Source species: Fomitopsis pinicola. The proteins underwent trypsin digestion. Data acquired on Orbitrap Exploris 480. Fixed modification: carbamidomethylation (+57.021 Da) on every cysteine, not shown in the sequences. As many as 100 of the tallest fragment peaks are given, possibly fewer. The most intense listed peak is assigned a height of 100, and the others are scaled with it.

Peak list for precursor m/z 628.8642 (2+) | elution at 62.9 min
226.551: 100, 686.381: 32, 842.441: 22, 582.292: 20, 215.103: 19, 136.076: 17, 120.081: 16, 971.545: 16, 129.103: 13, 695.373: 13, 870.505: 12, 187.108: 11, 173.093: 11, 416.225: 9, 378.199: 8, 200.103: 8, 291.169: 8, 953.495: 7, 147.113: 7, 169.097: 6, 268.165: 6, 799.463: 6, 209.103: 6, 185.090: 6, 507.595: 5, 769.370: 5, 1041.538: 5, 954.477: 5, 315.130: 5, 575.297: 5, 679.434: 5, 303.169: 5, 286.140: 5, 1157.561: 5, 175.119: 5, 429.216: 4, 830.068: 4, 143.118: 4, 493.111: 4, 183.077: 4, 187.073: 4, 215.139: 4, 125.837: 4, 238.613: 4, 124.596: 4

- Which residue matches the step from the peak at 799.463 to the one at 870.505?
  Gap of 71.042 observed, consistent with residue mass 71.037 for alanine (A).

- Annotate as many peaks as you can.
  173.093 (b2) | 175.119 (y1) | 268.165 (b3-H2O) | 686.381 (y6) | 799.463 (y7) | 870.505 (y8) | 971.545 (y9)

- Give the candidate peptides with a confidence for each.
  TAITALPELTAR (99%)
Probably co-isolated: VDAQFLGFSSGK, charge 2, m/z 628.32; its peaks: 147.113 (y1) | 215.103 (b2) | 286.140 (b3) | 291.169 (y3) | 378.199 (y4) | 582.292 (y6) | 695.373 (y7) | 842.441 (y8) | 1041.538 (y10)